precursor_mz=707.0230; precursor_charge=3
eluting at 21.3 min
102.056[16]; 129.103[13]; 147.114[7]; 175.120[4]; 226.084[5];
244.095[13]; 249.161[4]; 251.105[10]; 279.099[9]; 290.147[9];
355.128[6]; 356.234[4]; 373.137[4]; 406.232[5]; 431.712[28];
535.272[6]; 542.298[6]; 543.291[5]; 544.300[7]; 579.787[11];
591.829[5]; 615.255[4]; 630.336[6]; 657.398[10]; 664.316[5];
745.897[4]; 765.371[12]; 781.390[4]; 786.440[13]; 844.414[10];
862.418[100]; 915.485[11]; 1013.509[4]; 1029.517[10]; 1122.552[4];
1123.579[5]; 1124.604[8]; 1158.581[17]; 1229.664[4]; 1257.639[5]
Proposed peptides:
* KNLTTVEENEVPTEEGTTK, confident
Mods: none; Precursor error: +6.8 ppm; Share of listed intensity explained: 75%; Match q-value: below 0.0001; Protein match: Iron-sulfur cluster assembly factor IBA57, mitochondrial (IBA57, P47158); Organism: Saccharomyces cerevisiae; Neutral mass: 2118.047 Da; Order taken from the database: K1-L3, T4-V6, G16-T18
Annotation:
m/z 147.114: y1+ +K
m/z 406.232: y4+ +GTT
m/z 535.272: y5+ +E
m/z 664.316: y6+ +E
m/z 765.371: y7+ +T
m/z 862.418: y8+ +P
m/z 431.712: y8++
m/z 356.234: b3+ +KNL
m/z 657.398: b6+ +TTV
m/z 786.440: b7+ +E
m/z 915.485: b8+ +E
m/z 1029.517: b9+ +N
m/z 1158.581: b10+ +E
m/z 579.787: b10++
m/z 1257.639: b11+ +V
m/z 129.103: y1-H2O+
m/z 844.414: y8-H2O+
m/z 226.084: EN-H2O internal
m/z 244.095: EN internal
m/z 355.128: EEN-H2O internal
m/z 373.137: EEN internal
m/z 102.056: Imm-E

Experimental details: Sampled organism(s): Saccharomyces cerevisiae. Conditions of this sample: material: mitochondria; genotype: fmp40 deletion; method: Orbitrap Exploris 480, DDA positive mode. Peptides were generated by digestion with trypsin. The experiment used HCD for fragmentation.